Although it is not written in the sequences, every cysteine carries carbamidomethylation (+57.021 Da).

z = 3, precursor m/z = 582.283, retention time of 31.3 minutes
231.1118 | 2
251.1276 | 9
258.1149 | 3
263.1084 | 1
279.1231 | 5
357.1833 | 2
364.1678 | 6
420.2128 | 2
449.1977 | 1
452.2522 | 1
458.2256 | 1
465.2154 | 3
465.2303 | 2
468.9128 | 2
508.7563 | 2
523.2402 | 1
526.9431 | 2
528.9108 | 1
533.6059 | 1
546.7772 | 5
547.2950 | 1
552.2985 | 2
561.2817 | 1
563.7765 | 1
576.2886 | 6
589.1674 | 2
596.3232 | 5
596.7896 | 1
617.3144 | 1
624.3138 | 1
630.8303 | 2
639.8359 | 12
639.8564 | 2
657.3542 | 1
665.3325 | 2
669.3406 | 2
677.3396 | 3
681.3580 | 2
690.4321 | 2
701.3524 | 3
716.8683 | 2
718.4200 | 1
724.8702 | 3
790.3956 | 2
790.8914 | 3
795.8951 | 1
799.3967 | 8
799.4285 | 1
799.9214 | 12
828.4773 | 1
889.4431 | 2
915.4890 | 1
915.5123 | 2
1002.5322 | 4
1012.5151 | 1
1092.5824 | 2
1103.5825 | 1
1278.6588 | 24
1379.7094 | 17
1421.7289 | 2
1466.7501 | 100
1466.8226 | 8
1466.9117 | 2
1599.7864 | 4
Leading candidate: not identified

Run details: Sampled organism(s): Arabidopsis thaliana. Conditions of this sample: material: seedlings; time: 10 days; extract: anti-GFP immunoprecipitation. Digestion of the proteins employed trypsin. Peptides were fragmented with CID and the spectra were recorded on timsTOF Pro.